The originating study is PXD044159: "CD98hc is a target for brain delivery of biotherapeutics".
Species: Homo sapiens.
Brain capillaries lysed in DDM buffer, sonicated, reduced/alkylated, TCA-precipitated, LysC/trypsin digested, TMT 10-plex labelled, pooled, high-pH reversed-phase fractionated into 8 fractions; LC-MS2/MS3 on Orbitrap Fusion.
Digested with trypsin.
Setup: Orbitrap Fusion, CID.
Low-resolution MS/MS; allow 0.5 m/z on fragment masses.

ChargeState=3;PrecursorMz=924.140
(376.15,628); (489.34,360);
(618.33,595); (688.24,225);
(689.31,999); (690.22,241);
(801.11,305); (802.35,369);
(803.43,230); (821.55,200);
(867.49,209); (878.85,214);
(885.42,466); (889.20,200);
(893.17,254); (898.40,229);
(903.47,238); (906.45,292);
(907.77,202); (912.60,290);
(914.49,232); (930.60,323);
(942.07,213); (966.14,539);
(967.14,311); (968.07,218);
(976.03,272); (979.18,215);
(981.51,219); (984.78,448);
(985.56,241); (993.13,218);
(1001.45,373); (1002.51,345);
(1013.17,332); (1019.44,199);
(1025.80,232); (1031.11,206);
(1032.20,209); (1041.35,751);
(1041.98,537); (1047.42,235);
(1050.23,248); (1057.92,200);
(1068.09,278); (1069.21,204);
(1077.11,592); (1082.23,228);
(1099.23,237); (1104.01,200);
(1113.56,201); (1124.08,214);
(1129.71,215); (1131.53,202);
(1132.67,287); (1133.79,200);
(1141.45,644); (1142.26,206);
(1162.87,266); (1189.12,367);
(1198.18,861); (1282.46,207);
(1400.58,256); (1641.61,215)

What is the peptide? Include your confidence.
LEGDASDFHEQIADLQAQIAELK[TMT6plex] 0.99

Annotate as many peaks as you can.
m/z 376.15: y1
m/z 489.34: y2
m/z 618.33: y3
m/z 688.24: b7
m/z 689.31: y4
m/z 690.22: y4+i
m/z 802.35: y5
m/z 803.43: y5+i
m/z 821.55: b15^2
m/z 885.42: b16^2
m/z 930.60: y6
m/z 976.03: b18-18^2
m/z 984.78: b18^2
m/z 1001.45: y7
m/z 1041.35: b19^2
m/z 1068.09: b20-18^2
m/z 1077.11: b20^2
m/z 1129.71: y8
m/z 1132.67: b21-18^2
m/z 1141.45: b21^2
m/z 1189.12: b22-18^2
m/z 1198.18: b22^2
m/z 1641.61: b15